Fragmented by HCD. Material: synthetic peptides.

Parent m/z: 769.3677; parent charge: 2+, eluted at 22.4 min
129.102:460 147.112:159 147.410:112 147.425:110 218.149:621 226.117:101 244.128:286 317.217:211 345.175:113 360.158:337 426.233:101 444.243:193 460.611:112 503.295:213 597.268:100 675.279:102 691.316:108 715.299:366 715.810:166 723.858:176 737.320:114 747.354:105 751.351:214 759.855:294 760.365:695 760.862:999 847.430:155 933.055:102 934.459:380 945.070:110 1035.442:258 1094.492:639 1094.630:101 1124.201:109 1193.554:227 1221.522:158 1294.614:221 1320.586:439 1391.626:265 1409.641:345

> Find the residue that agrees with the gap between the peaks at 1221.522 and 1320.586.
The spacing comes out at 99.064. That corresponds to valine (V), residue mass 99.068.

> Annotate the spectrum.
  147.11 y1 +K
  218.15 y2 +A
  317.22 y3 +V
  503.30 y4 +W
  847.43 y7 +SQE
  934.46 y8 +S
  1094.49 y9 +C[Carbamidomethyl]
  1193.55 y10 +V
  1294.61 y11 +T
  1409.64 y12 +D
  244.13 b2 +KD
  345.18 b3 +T
  444.24 b4 +V
  691.32 b6 +C[Carbamidomethyl]S
  1035.44 b9 +SQE
  1221.52 b10 +W
  1320.59 b11 +V
  1391.63 b12 +A
  129.10 y1-H2O
  226.12 b2-H2O
  426.23 b4-H2O
  760.37 parent-H2O++
  760.86 parent-NH3++

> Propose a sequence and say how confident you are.
KDTVC[Carbamidomethyl]SSQEWVAK, very strong

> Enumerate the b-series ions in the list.
b2, b3, b4, b6, b9, b10, b11 and b12.

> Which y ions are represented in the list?
y1, y2, y3, y4, y7, y8, y9, y10, y11 and y12.